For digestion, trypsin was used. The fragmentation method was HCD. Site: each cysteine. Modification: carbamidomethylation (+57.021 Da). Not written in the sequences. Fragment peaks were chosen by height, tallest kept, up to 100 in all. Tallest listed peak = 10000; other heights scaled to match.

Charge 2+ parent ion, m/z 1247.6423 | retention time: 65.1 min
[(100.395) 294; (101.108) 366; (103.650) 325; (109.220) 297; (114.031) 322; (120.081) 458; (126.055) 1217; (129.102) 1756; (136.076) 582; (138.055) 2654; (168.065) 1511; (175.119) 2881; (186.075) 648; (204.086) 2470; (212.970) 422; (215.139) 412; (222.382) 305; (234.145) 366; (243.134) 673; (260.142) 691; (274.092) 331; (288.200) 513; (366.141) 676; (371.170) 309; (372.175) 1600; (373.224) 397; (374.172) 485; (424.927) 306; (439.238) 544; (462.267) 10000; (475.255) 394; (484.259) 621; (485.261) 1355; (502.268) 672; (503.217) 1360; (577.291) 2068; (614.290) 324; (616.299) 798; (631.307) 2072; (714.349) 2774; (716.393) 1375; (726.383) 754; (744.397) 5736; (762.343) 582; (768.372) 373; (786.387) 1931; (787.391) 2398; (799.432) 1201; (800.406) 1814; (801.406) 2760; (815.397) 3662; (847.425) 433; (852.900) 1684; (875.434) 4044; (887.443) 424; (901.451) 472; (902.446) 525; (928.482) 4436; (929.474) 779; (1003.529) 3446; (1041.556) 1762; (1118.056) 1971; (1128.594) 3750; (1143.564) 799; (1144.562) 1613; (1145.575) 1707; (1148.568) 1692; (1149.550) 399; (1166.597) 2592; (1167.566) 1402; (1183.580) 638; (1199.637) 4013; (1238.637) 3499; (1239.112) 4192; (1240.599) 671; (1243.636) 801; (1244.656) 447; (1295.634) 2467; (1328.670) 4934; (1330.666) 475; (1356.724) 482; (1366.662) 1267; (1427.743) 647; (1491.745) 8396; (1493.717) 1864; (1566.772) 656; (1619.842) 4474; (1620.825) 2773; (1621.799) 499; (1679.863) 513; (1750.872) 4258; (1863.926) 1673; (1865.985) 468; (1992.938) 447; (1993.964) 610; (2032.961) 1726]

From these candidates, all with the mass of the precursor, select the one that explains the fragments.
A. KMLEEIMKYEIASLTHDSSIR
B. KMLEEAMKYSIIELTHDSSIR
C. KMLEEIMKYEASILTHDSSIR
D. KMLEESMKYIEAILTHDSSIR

C, that is, KMLEEIMKYEASILTHDSSIR. Count of matched b and y ions: 25 for A, 15 for B, 28 for C and 16 for D.

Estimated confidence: very high
Peak assignments:
a1: 101.108
Y immonium: 136.076
y1: 175.119
int. LT: 215.139
int. LE: 243.134
b2: 260.142
y2: 288.200
int. LEE: 372.175
b3: 373.224
int. MLE: 374.172
y4: 462.267
b4-H2O: 484.259
int. LEEI: 485.261
b4: 502.268
int. MLEE: 503.217
y5: 577.291
b5-NH3: 614.290
b5: 631.307
y6: 714.349
a6: 716.393
b6-H2O: 726.383
b6: 744.397
y14-H2O^2: 801.406
y7: 815.397
b7: 875.434
y8: 928.482
b8: 1003.529
y9: 1041.556
y19^2: 1118.056
y10: 1128.594
b9-H2O: 1148.568
b9-NH3: 1149.550
b9: 1166.597
y20^2: 1183.580
y11: 1199.637
parent-H2O^2: 1238.637
parent-NH3^2: 1239.112
b10: 1295.634
y12: 1328.670
b11: 1366.662
y13: 1491.745
b13: 1566.772
y14: 1619.842
b14: 1679.863
y15: 1750.872